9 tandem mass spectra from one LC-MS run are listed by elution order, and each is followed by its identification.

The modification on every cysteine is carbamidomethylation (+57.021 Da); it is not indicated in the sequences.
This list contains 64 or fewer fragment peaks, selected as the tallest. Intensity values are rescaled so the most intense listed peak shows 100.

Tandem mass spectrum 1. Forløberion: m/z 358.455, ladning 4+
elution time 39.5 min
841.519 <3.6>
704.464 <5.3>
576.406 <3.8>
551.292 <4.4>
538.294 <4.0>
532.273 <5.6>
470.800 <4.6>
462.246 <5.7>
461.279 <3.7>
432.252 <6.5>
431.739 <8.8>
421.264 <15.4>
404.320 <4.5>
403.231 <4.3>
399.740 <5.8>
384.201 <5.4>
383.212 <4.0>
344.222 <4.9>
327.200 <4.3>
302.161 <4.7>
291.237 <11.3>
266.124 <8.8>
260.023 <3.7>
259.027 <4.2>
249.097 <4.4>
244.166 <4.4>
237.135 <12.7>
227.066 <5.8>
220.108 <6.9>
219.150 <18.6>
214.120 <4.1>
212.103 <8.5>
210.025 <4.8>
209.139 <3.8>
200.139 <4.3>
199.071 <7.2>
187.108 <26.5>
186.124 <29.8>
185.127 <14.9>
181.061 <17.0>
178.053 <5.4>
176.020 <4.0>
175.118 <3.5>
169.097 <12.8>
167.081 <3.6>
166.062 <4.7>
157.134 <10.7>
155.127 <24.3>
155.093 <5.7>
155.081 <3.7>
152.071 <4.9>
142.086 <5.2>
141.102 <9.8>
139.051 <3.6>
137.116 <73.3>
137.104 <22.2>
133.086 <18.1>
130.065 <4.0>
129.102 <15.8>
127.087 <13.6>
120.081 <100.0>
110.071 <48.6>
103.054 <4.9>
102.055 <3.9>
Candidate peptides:
1) EDVFVHQTAIK[Label:13C(6)15N(2)]K[Label:13C(6)15N(2)] (prob. 90%)
Annotation:
841.519 <3.6> = y7
704.464 <5.3> = y6
576.406 <3.8> = y5
551.292 <4.4> = none
538.294 <4.0> = none
532.273 <5.6> = none
470.800 <4.6> = y8++
462.246 <5.7> = none
461.279 <3.7> = none
432.252 <6.5> = none
431.739 <8.8> = none
421.264 <15.4> = y7++
404.320 <4.5> = y3
403.231 <4.3> = none
399.740 <5.8> = none
384.201 <5.4> = internal-FVH
383.212 <4.0> = none
344.222 <4.9> = y6-NH3++
327.200 <4.3> = none
302.161 <4.7> = none
291.237 <11.3> = y2
266.124 <8.8> = none
260.023 <3.7> = none
259.027 <4.2> = none
249.097 <4.4> = none
244.166 <4.4> = none
237.135 <12.7> = none
227.066 <5.8> = b2-H2O
220.108 <6.9> = none
219.150 <18.6> = none
214.120 <4.1> = none
212.103 <8.5> = none
210.025 <4.8> = none
209.139 <3.8> = none
200.139 <4.3> = none
199.071 <7.2> = none
187.108 <26.5> = none
186.124 <29.8> = none
185.127 <14.9> = none
181.061 <17.0> = none
178.053 <5.4> = none
176.020 <4.0> = none
175.118 <3.5> = none
169.097 <12.8> = none
167.081 <3.6> = none
166.062 <4.7> = none
157.134 <10.7> = none
155.127 <24.3> = y1
155.093 <5.7> = none
155.081 <3.7> = none
152.071 <4.9> = none
142.086 <5.2> = none
141.102 <9.8> = none
139.051 <3.6> = none
137.116 <73.3> = y1-H2O
137.104 <22.2> = none
133.086 <18.1> = none
130.065 <4.0> = none
129.102 <15.8> = none
127.087 <13.6> = none
120.081 <100.0> = imm(F)
110.071 <48.6> = imm(H)
103.054 <4.9> = none
102.055 <3.9> = a1

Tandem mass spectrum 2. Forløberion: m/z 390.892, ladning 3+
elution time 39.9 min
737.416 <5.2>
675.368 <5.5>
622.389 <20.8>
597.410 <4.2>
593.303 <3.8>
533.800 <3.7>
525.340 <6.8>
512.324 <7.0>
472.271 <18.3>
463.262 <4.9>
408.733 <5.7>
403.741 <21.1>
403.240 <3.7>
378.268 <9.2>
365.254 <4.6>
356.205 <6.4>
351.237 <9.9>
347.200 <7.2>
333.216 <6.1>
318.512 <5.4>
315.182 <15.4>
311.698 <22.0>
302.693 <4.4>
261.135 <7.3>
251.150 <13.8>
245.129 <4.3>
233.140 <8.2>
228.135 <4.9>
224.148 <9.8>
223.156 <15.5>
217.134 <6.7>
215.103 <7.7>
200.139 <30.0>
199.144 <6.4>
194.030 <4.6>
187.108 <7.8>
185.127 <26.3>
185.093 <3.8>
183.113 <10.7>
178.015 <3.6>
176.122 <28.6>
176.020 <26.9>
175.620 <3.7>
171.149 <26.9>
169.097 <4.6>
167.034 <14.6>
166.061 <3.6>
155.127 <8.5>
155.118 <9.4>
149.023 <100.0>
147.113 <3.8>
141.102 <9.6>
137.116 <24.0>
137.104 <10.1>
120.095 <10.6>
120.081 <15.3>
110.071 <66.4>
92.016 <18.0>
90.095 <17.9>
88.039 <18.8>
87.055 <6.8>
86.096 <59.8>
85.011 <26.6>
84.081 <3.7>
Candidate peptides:
1) NIHLNLDR[Label:13C(6)15N(4)]R[Label:13C(6)15N(4)] (prob. 98%)
Annotation:
737.416 <5.2> = none
675.368 <5.5> = none
622.389 <20.8> = none
597.410 <4.2> = none
593.303 <3.8> = none
533.800 <3.7> = none
525.340 <6.8> = none
512.324 <7.0> = none
472.271 <18.3> = y7++
463.262 <4.9> = y7-H2O++
408.733 <5.7> = none
403.741 <21.1> = y6++
403.240 <3.7> = none
378.268 <9.2> = none
365.254 <4.6> = none
356.205 <6.4> = none
351.237 <9.9> = y2
347.200 <7.2> = y5++
333.216 <6.1> = none
318.512 <5.4> = none
315.182 <15.4> = y7+++
311.698 <22.0> = none
302.693 <4.4> = none
261.135 <7.3> = none
251.150 <13.8> = none
245.129 <4.3> = none
233.140 <8.2> = none
228.135 <4.9> = b2
224.148 <9.8> = none
223.156 <15.5> = none
217.134 <6.7> = none
215.103 <7.7> = none
200.139 <30.0> = a2
199.144 <6.4> = none
194.030 <4.6> = none
187.108 <7.8> = none
185.127 <26.3> = y1
185.093 <3.8> = none
183.113 <10.7> = none
178.015 <3.6> = none
176.122 <28.6> = y2++
176.020 <26.9> = none
175.620 <3.7> = none
171.149 <26.9> = none
169.097 <4.6> = none
167.034 <14.6> = none
166.061 <3.6> = none
155.127 <8.5> = none
155.118 <9.4> = none
149.023 <100.0> = none
147.113 <3.8> = none
141.102 <9.6> = none
137.116 <24.0> = none
137.104 <10.1> = none
120.095 <10.6> = none
120.081 <15.3> = none
110.071 <66.4> = imm(H)
92.016 <18.0> = none
90.095 <17.9> = none
88.039 <18.8> = imm(D)
87.055 <6.8> = a1
86.096 <59.8> = imm(L/I)
85.011 <26.6> = none
84.081 <3.7> = none

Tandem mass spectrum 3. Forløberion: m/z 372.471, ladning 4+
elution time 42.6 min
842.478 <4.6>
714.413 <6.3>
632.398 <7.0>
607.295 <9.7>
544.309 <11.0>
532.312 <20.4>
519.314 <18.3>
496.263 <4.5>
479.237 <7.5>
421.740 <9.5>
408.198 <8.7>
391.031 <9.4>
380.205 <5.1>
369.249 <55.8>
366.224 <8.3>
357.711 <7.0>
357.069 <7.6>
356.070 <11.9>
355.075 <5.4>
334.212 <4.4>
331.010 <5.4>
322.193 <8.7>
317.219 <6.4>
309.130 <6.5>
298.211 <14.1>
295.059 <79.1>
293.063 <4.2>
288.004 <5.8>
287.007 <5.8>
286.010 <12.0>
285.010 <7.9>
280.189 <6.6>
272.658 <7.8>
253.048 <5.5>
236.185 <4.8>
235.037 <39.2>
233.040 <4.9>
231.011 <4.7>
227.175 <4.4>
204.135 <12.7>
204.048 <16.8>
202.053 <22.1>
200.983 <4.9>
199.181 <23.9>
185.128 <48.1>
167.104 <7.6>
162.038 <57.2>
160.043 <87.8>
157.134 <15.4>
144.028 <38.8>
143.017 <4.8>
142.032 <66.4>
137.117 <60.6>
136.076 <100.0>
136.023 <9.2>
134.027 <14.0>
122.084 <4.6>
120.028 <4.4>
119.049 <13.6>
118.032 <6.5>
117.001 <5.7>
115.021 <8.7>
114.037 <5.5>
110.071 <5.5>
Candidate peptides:
1) VK[Label:13C(6)15N(2)]GGGHVAQIYAIR[Label:13C(6)15N(4)] (prob. 99%)
Annotation:
842.478 <4.6> = b9
714.413 <6.3> = b8
632.398 <7.0> = none
607.295 <9.7> = none
544.309 <11.0> = b6
532.312 <20.4> = y4
519.314 <18.3> = none
496.263 <4.5> = none
479.237 <7.5> = none
421.740 <9.5> = b9++
408.198 <8.7> = none
391.031 <9.4> = none
380.205 <5.1> = none
369.249 <55.8> = y3
366.224 <8.3> = none
357.711 <7.0> = b8++
357.069 <7.6> = none
356.070 <11.9> = none
355.075 <5.4> = none
334.212 <4.4> = none
331.010 <5.4> = none
322.193 <8.7> = b7++
317.219 <6.4> = none
309.130 <6.5> = internal-GGGH
298.211 <14.1> = y2
295.059 <79.1> = none
293.063 <4.2> = none
288.004 <5.8> = none
287.007 <5.8> = none
286.010 <12.0> = none
285.010 <7.9> = none
280.189 <6.6> = none
272.658 <7.8> = b6++
253.048 <5.5> = none
236.185 <4.8> = b2
235.037 <39.2> = none
233.040 <4.9> = none
231.011 <4.7> = none
227.175 <4.4> = none
204.135 <12.7> = none
204.048 <16.8> = none
202.053 <22.1> = none
200.983 <4.9> = none
199.181 <23.9> = none
185.128 <48.1> = y1
167.104 <7.6> = b4-NH3++
162.038 <57.2> = none
160.043 <87.8> = none
157.134 <15.4> = none
144.028 <38.8> = none
143.017 <4.8> = none
142.032 <66.4> = none
137.117 <60.6> = none
136.076 <100.0> = imm(Y)
136.023 <9.2> = none
134.027 <14.0> = none
122.084 <4.6> = none
120.028 <4.4> = none
119.049 <13.6> = none
118.032 <6.5> = none
117.001 <5.7> = none
115.021 <8.7> = none
114.037 <5.5> = none
110.071 <5.5> = imm(H)

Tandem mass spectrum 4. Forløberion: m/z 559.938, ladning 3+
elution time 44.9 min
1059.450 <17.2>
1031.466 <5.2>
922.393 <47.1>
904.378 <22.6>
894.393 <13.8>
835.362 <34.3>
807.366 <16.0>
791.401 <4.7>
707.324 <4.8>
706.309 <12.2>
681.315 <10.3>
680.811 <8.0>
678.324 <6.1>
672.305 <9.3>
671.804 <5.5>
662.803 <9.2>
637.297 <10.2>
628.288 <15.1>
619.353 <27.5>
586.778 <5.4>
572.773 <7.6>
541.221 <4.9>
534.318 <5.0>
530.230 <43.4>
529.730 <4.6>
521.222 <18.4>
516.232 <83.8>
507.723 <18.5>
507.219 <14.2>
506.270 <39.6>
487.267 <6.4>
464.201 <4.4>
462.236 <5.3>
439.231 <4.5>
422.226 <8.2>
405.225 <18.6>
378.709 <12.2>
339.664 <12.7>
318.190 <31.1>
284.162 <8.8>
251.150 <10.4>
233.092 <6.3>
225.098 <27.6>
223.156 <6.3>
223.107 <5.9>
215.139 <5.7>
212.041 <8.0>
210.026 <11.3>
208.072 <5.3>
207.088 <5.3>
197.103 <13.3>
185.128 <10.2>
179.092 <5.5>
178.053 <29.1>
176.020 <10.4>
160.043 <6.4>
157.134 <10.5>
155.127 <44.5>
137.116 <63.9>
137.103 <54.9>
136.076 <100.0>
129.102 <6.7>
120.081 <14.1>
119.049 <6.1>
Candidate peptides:
1) YNR[Label:13C(6)15N(4)]DFESHITSYK[Label:13C(6)15N(2)] (prob. 99%)
Annotation:
1059.450 <17.2> = b8
1031.466 <5.2> = none
922.393 <47.1> = b7
904.378 <22.6> = b7-H2O
894.393 <13.8> = a7
835.362 <34.3> = b6
807.366 <16.0> = a6
791.401 <4.7> = none
707.324 <4.8> = none
706.309 <12.2> = b5
681.315 <10.3> = b11++ 13C
680.811 <8.0> = b11++
678.324 <6.1> = a5
672.305 <9.3> = b11-NH3++
671.804 <5.5> = b11-H2O++
662.803 <9.2> = none
637.297 <10.2> = b10++
628.288 <15.1> = b10-H2O++
619.353 <27.5> = y5
586.778 <5.4> = b9++
572.773 <7.6> = none
541.221 <4.9> = none
534.318 <5.0> = none
530.230 <43.4> = b8++
529.730 <4.6> = none
521.222 <18.4> = b8-H2O++
516.232 <83.8> = none
507.723 <18.5> = none
507.219 <14.2> = none
506.270 <39.6> = y4
487.267 <6.4> = none
464.201 <4.4> = none
462.236 <5.3> = none
439.231 <4.5> = internal-SHIT
422.226 <8.2> = y7++
405.225 <18.6> = y3
378.709 <12.2> = y6++
339.664 <12.7> = none
318.190 <31.1> = y2
284.162 <8.8> = none
251.150 <10.4> = internal-HI
233.092 <6.3> = none
225.098 <27.6> = internal-SH
223.156 <6.3> = internal-HI-CO
223.107 <5.9> = none
215.139 <5.7> = internal-IT
212.041 <8.0> = none
210.026 <11.3> = none
208.072 <5.3> = none
207.088 <5.3> = internal-SH-H2O
197.103 <13.3> = internal-SH-CO
185.128 <10.2> = none
179.092 <5.5> = none
178.053 <29.1> = none
176.020 <10.4> = none
160.043 <6.4> = none
157.134 <10.5> = none
155.127 <44.5> = y1
137.116 <63.9> = y1-H2O
137.103 <54.9> = none
136.076 <100.0> = imm(Y)
129.102 <6.7> = none
120.081 <14.1> = imm(F)
119.049 <6.1> = none

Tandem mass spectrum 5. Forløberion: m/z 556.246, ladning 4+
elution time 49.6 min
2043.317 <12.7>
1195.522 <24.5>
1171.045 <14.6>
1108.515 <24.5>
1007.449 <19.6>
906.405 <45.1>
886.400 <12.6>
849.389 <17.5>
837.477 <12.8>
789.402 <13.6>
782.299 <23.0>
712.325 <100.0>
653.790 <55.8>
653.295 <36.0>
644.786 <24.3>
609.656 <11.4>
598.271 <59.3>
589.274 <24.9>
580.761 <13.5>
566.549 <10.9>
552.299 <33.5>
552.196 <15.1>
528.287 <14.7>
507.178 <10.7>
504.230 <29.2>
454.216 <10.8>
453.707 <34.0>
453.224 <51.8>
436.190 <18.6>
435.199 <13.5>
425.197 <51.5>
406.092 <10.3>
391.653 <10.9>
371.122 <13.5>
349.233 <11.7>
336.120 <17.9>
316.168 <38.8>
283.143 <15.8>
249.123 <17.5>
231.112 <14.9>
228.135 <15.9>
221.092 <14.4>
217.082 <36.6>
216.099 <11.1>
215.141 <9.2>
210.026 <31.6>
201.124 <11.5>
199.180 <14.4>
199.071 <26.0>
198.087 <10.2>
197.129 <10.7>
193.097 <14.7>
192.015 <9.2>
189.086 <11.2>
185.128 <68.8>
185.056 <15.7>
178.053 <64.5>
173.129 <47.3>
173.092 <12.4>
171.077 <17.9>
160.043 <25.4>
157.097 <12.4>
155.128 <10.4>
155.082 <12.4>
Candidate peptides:
1) YGDSEFTVQSTTGHCVHMR[Label:13C(6)15N(4)] (prob. 99%)
Annotation:
2043.317 <12.7> = none
1195.522 <24.5> = y10
1171.045 <14.6> = none
1108.515 <24.5> = y9
1007.449 <19.6> = y8
906.405 <45.1> = y7
886.400 <12.6> = none
849.389 <17.5> = y6
837.477 <12.8> = none
789.402 <13.6> = none
782.299 <23.0> = b7-H2O
712.325 <100.0> = y5
653.790 <55.8> = y11-NH3++
653.295 <36.0> = y11-H2O++
644.786 <24.3> = none
609.656 <11.4> = none
598.271 <59.3> = y10++
589.274 <24.9> = y10-H2O++
580.761 <13.5> = none
566.549 <10.9> = none
552.299 <33.5> = y4
552.196 <15.1> = b5
528.287 <14.7> = none
507.178 <10.7> = none
504.230 <29.2> = y8++
454.216 <10.8> = none
453.707 <34.0> = y7++
453.224 <51.8> = y3
436.190 <18.6> = none
435.199 <13.5> = none
425.197 <51.5> = y6++
406.092 <10.3> = none
391.653 <10.9> = none
371.122 <13.5> = none
349.233 <11.7> = none
336.120 <17.9> = b3
316.168 <38.8> = y2
283.143 <15.8> = none
249.123 <17.5> = internal-FT
231.112 <14.9> = internal-FT-H2O
228.135 <15.9> = internal-VQ
221.092 <14.4> = b2
217.082 <36.6> = internal-SE
216.099 <11.1> = internal-QS
215.141 <9.2> = none
210.026 <31.6> = none
201.124 <11.5> = internal-TV
199.180 <14.4> = none
199.071 <26.0> = internal-SE-H2O
198.087 <10.2> = internal-QS-H2O
197.129 <10.7> = none
193.097 <14.7> = a2
192.015 <9.2> = none
189.086 <11.2> = internal-ST
185.128 <68.8> = y1
185.056 <15.7> = none
178.053 <64.5> = none
173.129 <47.3> = internal-TV-CO
173.092 <12.4> = none
171.077 <17.9> = internal-ST-H2O
160.043 <25.4> = none
157.097 <12.4> = none
155.128 <10.4> = none
155.082 <12.4> = none

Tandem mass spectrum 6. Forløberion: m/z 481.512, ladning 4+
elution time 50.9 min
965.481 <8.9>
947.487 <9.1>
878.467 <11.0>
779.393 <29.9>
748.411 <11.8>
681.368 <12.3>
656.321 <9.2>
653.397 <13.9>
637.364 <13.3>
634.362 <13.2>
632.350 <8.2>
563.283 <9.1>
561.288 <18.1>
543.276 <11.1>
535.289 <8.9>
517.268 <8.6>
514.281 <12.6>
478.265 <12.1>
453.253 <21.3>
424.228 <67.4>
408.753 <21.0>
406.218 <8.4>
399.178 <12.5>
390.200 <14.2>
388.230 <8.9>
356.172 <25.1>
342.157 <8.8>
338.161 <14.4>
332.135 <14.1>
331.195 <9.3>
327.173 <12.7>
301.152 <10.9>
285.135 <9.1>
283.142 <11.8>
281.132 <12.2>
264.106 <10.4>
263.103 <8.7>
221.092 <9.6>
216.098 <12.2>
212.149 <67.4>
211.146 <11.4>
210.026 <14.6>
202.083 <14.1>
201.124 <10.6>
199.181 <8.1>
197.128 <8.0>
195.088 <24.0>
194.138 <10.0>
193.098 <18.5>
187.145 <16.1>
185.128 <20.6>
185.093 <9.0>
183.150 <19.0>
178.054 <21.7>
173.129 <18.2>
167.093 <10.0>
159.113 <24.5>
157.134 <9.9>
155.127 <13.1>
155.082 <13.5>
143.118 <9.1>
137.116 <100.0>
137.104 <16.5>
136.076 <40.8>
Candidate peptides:
1) VK[Label:13C(6)15N(2)]GHFGPINSVAFHPDGK[Label:13C(6)15N(2)] (prob. 99%)
Annotation:
965.481 <8.9> = none
947.487 <9.1> = y9-H2O
878.467 <11.0> = y8
779.393 <29.9> = y7
748.411 <11.8> = none
681.368 <12.3> = none
656.321 <9.2> = none
653.397 <13.9> = none
637.364 <13.3> = none
634.362 <13.2> = none
632.350 <8.2> = none
563.283 <9.1> = y16+++
561.288 <18.1> = y5
543.276 <11.1> = y5-H2O
535.289 <8.9> = none
517.268 <8.6> = none
514.281 <12.6> = b10-H2O++
478.265 <12.1> = internal-K[Label:13C(6)15N(2)]GHF
453.253 <21.3> = none
424.228 <67.4> = y4
408.753 <21.0> = none
406.218 <8.4> = y4-H2O
399.178 <12.5> = internal-GHFG
390.200 <14.2> = y7++
388.230 <8.9> = none
356.172 <25.1> = internal-AFH
342.157 <8.8> = internal-GHF
338.161 <14.4> = none
332.135 <14.1> = none
331.195 <9.3> = internal-K[Label:13C(6)15N(2)]GH
327.173 <12.7> = y3
301.152 <10.9> = internal-NSV
285.135 <9.1> = none
283.142 <11.8> = internal-NSV-H2O
281.132 <12.2> = none
264.106 <10.4> = none
263.103 <8.7> = none
221.092 <9.6> = none
216.098 <12.2> = none
212.149 <67.4> = y2
211.146 <11.4> = none
210.026 <14.6> = none
202.083 <14.1> = none
201.124 <10.6> = none
199.181 <8.1> = none
197.128 <8.0> = none
195.088 <24.0> = none
194.138 <10.0> = y2-H2O
193.098 <18.5> = none
187.145 <16.1> = none
185.128 <20.6> = none
185.093 <9.0> = none
183.150 <19.0> = none
178.054 <21.7> = none
173.129 <18.2> = none
167.093 <10.0> = none
159.113 <24.5> = none
157.134 <9.9> = none
155.127 <13.1> = y1
155.082 <13.5> = none
143.118 <9.1> = none
137.116 <100.0> = y1-H2O
137.104 <16.5> = none
136.076 <40.8> = none

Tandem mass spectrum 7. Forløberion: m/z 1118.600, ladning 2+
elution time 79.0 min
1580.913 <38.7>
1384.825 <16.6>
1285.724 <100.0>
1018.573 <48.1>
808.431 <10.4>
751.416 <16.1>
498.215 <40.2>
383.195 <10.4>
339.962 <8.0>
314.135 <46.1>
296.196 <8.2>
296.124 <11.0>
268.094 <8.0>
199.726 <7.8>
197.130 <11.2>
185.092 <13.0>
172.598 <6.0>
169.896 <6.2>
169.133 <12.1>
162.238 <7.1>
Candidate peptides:
1) ASPSPTDPVVPAVPIGPPPAGFR[Label:13C(6)15N(4)] (prob. 90%)
Annotation:
1580.913 <38.7> = y16
1384.825 <16.6> = none
1285.724 <100.0> = y13
1018.573 <48.1> = y10
808.431 <10.4> = y8
751.416 <16.1> = y7
498.215 <40.2> = internal-PSPTD
383.195 <10.4> = internal-PSPT
339.962 <8.0> = none
314.135 <46.1> = internal-PTD
296.196 <8.2> = internal-PVV
296.124 <11.0> = internal-PTD-H2O
268.094 <8.0> = none
199.726 <7.8> = none
197.130 <11.2> = internal-PV
185.092 <13.0> = internal-SP
172.598 <6.0> = none
169.896 <6.2> = none
169.133 <12.1> = internal-PV-CO
162.238 <7.1> = none

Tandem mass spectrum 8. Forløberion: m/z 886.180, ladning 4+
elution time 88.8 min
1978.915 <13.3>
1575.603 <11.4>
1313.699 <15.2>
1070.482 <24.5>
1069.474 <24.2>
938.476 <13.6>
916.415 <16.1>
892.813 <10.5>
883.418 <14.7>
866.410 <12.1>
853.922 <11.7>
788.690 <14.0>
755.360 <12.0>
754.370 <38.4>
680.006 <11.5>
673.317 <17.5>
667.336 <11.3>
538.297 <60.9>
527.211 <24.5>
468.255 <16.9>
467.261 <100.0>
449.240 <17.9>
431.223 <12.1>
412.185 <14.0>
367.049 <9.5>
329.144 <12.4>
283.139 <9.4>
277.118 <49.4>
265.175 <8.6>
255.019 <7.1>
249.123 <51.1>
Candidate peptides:
1) EFLPEGQDIGAFVAEQK[Label:13C(6)15N(2)]VEYTLGEESEAPGQR[Label:13C(6)15N(4)] (prob. 90%)
Annotation:
1978.915 <13.3> = none
1575.603 <11.4> = none
1313.699 <15.2> = none
1070.482 <24.5> = y10 13C
1069.474 <24.2> = y10
938.476 <13.6> = none
916.415 <16.1> = b8
892.813 <10.5> = none
883.418 <14.7> = y8
866.410 <12.1> = none
853.922 <11.7> = y31++++
788.690 <14.0> = none
755.360 <12.0> = none
754.370 <38.4> = y7
680.006 <11.5> = none
673.317 <17.5> = b6
667.336 <11.3> = y6
538.297 <60.9> = y5
527.211 <24.5> = internal-PEGQD
468.255 <16.9> = none
467.261 <100.0> = y4
449.240 <17.9> = none
431.223 <12.1> = none
412.185 <14.0> = internal-PEGQ
367.049 <9.5> = none
329.144 <12.4> = internal-AEQ
283.139 <9.4> = internal-PGQ
277.118 <49.4> = b2
265.175 <8.6> = internal-QK[Label:13C(6)15N(2)]
255.019 <7.1> = none
249.123 <51.1> = a2

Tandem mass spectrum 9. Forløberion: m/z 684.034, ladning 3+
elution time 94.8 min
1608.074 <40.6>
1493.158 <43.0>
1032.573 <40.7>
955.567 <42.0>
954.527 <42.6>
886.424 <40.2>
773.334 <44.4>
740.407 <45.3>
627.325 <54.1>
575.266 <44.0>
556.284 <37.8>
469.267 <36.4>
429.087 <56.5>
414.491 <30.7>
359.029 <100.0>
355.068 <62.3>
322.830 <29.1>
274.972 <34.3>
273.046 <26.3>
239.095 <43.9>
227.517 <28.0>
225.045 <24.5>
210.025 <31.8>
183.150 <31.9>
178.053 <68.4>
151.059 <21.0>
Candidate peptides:
1) K[Label:13C(6)15N(2)]MDADGFLPITLIASFHR[Label:13C(6)15N(4)] (prob. 90%)
Annotation:
1608.074 <40.6> = none
1493.158 <43.0> = none
1032.573 <40.7> = none
955.567 <42.0> = none
954.527 <42.6> = y8
886.424 <40.2> = b8
773.334 <44.4> = b7
740.407 <45.3> = y6
627.325 <54.1> = y5
575.266 <44.0> = none
556.284 <37.8> = y4
469.267 <36.4> = y8-NH3++
429.087 <56.5> = none
414.491 <30.7> = none
359.029 <100.0> = none
355.068 <62.3> = none
322.830 <29.1> = none
274.972 <34.3> = none
273.046 <26.3> = none
239.095 <43.9> = none
227.517 <28.0> = none
225.045 <24.5> = none
210.025 <31.8> = none
183.150 <31.9> = none
178.053 <68.4> = none
151.059 <21.0> = none

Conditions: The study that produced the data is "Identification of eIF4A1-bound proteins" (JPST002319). Species: Homo sapiens. The study identifies proteins bound to the translation initiation factor eIF4A1 in HEK293 cells. Lysates from unlabelled naive cells and heavy-labelled cells expressing SBP-tagged eIF4A1 were subjected to streptavidin pulldown and pooled for a single SILAC LC-MS/MS analysis. Experimental condition: strain: HEK293; material: cells; extract: streptavidin pulldown; silac mix: light naive cells vs heavy SBP-tagged eIF4A1-expressing cells. The proteins were cleaved with trypsin. The measurements were made on Q Exactive.